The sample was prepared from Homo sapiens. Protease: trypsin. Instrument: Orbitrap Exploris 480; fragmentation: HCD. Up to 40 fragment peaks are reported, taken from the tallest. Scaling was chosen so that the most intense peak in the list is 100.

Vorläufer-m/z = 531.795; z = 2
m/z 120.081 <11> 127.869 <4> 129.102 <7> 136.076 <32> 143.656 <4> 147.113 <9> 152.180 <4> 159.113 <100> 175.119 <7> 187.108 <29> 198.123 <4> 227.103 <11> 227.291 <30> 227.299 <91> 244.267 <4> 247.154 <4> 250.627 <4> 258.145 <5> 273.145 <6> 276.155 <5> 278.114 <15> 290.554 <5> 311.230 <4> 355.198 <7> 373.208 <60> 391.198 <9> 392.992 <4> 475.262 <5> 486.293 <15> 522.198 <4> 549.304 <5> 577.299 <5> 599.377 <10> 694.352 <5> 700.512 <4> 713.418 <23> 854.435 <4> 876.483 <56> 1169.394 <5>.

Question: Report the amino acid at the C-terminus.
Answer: K = lysine.

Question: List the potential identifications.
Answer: SVYNLLPEK, probability 99%

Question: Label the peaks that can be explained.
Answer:
ion	m/z
y1	147.113
y2	276.155
y3	373.208
y4	486.293
y5	599.377
y6	713.418
y7	876.483
b2	187.108
b5	577.299
y1-H2O	129.102
y2-H2O	258.145
y3-H2O	355.198
a2	159.113
a5	549.304
int PE	227.103
int YN	278.114
int YNL	391.198
immonium Y	136.076

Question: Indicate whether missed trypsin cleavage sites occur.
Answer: No site was missed.

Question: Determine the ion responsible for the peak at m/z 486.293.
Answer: m/z 486.293 corresponds to y4, i.e. the last 4 residues (LPEK), charge 1+.

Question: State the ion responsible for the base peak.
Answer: It is a2 at m/z 159.113: the first 2 residues (SV), charge 1+, minus CO.